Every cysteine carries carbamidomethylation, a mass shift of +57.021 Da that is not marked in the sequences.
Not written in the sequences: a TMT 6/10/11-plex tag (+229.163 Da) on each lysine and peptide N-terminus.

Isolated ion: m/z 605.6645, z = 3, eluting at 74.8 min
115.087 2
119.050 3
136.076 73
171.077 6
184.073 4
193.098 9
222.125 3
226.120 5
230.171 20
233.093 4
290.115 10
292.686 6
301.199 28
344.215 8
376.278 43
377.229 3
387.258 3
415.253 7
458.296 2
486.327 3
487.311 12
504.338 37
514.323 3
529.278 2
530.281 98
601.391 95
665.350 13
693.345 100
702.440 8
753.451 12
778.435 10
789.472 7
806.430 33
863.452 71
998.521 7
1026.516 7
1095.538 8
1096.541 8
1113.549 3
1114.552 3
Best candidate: NADYIGYSTPQK 99%
PTMs: only the fixed ones
Calculated monoisotopic mass: 1813.9616 Da
Precursor error: +5.5 ppm
Intensity explained: 92%
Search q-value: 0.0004
Organism: Desulfitobacterium hafniense
Order not fixed by the main ion series: none
Labelled peaks:
ion	m/z
Imm-Y	136.076
int. PQ	226.120
whole tag	230.171
y3-NH3^2	292.686
y3^2	301.199
b1	344.215
y1	376.278
a2	387.258
b2	415.253
y2-H2O	486.327
y2-NH3	487.311
y2	504.338
b3	530.281
y3	601.391
a4	665.350
b4	693.345
y4	702.440
a5	778.435
y5	789.472
b5	806.430
b6	863.452
a7	998.521
b7	1026.516
b8-H2O	1095.538
b8-H2O iso1	1096.541
b8	1113.549
b8 iso1	1114.552

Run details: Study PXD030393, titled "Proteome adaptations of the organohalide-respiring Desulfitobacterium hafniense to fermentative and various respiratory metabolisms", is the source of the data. The sample material stems from Desulfitobacterium hafniense DCB-2. The sample: strain: DCB-2; material: cells; extract: OFF-Gel peptide fraction; fraction: 06. Digestion enzyme: trypsin. Instrument: Orbitrap Fusion Lumos, HCD.